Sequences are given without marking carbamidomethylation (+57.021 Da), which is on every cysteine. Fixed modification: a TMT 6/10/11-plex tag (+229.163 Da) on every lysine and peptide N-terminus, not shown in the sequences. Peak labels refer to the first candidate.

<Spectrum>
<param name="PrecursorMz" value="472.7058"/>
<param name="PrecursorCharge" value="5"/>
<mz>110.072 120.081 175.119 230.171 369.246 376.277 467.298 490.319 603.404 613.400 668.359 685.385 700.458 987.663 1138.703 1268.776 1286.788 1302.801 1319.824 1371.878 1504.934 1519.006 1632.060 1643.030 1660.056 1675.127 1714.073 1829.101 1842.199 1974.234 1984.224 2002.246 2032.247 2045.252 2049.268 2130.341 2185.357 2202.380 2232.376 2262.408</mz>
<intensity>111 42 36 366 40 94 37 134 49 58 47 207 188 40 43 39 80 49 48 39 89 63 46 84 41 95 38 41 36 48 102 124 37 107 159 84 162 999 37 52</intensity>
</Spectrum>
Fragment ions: 230.171 (intact tag), 685.385 (b4), 700.458 (y4), 490.319 (y2), 1984.224 (b11), 1675.127 (y8), 376.277 (y1), 1643.030 (b8-NH3), 1302.801 (b7), 603.404 (y3), 1974.234 (y11), 668.359 (b4-NH3), 1632.060 (a8), 1138.703 (b6-NH3), 120.081 (immonium F), 1660.056 (b8)
Sequence: RPSDIKFKPLNK [almost certain]
Molecular formula: C98[13C]16H191N23[15N]4O25
Calculated mass: 2358.4923 Da
Intensity explained: 39%
Bonds covered: 7 of 11
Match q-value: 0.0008
Protein match: Phenylalanine--tRNA ligase beta subunit (FARSB, Q9NSD9)
Precursor neutral mass: 2358.493 Da

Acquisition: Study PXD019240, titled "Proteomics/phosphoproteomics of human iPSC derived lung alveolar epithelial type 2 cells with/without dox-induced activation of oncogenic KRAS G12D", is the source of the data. Species sampled: Homo sapiens. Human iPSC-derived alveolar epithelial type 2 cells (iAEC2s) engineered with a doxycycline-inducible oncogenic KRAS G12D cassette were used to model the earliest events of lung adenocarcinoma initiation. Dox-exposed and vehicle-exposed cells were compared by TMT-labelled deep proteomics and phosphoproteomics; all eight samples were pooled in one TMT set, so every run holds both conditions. Sample conditions: strain: iPSC line with NKX2-1 GFP and SFTPC tdTomato reporters; material: iPSC-derived alveolar epithelial type 2 cells; genotype: doxycycline-inducible KRAS G12D in AAVS1; extract: whole proteome; tmt mix: doxycycline vs vehicle. Enzyme: trypsin. Mass spectrometer: Q Exactive HF-X. The software merged each recognised isotope cluster into one peak at charge 1.